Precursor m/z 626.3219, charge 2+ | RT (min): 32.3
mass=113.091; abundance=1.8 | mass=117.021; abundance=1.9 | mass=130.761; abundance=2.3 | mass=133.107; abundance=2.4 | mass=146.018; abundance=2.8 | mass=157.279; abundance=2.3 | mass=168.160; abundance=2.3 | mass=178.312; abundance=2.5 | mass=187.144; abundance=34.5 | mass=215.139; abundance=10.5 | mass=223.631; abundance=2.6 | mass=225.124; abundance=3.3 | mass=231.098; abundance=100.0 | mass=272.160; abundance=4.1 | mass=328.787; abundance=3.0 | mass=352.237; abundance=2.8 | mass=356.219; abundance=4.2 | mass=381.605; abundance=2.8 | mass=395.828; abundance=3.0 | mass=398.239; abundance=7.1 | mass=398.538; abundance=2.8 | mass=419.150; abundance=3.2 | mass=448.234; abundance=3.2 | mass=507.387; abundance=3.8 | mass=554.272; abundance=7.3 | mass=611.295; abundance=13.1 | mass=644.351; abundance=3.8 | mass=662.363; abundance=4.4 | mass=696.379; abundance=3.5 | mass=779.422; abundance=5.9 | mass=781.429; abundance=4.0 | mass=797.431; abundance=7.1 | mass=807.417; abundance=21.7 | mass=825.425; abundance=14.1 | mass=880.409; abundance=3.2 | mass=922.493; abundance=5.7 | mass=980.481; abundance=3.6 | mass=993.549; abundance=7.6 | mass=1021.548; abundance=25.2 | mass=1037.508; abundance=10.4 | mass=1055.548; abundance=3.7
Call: TLGPVGHYPVPD
Probability correct: 0.99
Other candidates: none
Modified residues: none
Backbone bonds with an ion: 5 of 11
Protein match: Uncharacterized protein (Fjoh_2059, A5FI83)
Protein positions: 2049-2060
Taxon: Flavobacterium johnsoniae
Precursor neutral mass: 1250.629 Da
Cleavage: one end was not made by the enzyme
Order taken from the database: T1-L2, P4-H7, P9-V10, P11-D12
Peak assignments:
| m/z | ion |
|---|---|
| 187.144 | a2 |
| 215.139 | b2 |
| 231.098 | y2 |
| 272.160 | b3 |
| 554.272 | PVGHY internal |
| 644.351 | b7-H2O |
| 662.363 | b7 |
| 797.431 | a8 |
| 807.417 | b8-H2O |
| 825.425 | b8 |
| 980.481 | y9 |
| 993.549 | a10 |
| 1021.548 | b10 |
| 1037.508 | y10 |

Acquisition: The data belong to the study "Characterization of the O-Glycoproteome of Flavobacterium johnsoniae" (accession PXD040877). Source organism: Flavobacterium johnsoniae UW101. Experimental condition: strain: UW101; extract: SDS-PAGE gel bands, trypsin digest. Enzymatic digestion was performed using trypsin. Run on Orbitrap Fusion Lumos.